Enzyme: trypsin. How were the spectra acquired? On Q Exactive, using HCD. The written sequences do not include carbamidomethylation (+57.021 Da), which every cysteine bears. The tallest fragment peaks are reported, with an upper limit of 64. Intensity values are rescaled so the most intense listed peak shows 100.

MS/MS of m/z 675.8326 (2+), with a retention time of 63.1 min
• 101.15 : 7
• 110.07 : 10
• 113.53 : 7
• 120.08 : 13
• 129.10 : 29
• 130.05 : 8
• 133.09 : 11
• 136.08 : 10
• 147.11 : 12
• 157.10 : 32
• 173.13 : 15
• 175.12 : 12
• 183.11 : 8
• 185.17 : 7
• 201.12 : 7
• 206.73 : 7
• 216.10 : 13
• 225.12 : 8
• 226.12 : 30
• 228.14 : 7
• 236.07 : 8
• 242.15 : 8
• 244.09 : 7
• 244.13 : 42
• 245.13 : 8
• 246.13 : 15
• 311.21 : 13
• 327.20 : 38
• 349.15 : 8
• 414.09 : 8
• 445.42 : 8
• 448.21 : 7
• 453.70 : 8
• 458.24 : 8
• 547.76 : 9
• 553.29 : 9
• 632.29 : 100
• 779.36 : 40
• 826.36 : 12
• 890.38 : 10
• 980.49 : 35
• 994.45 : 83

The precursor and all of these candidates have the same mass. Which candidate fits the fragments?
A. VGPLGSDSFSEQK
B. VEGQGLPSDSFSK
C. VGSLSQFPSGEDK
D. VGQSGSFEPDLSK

C; VGSLSQFPSGEDK. Matched ions (b and y): 2 for A, 1 for B, 7 for C and 2 for D.

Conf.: very strong, 99%
Annotation: Imm-F (120.08); a2 (129.10); y1 (147.11); b2 (157.10); internal SL-CO (173.13); internal SL-H2O (183.11); internal SL (201.12); internal SQ (216.10); b3-H2O (226.12); b3 (244.13); internal FP (245.13); y4 (448.21); y6 (632.29); y7 (779.36); y8-NH3 (890.38); y9 (994.45)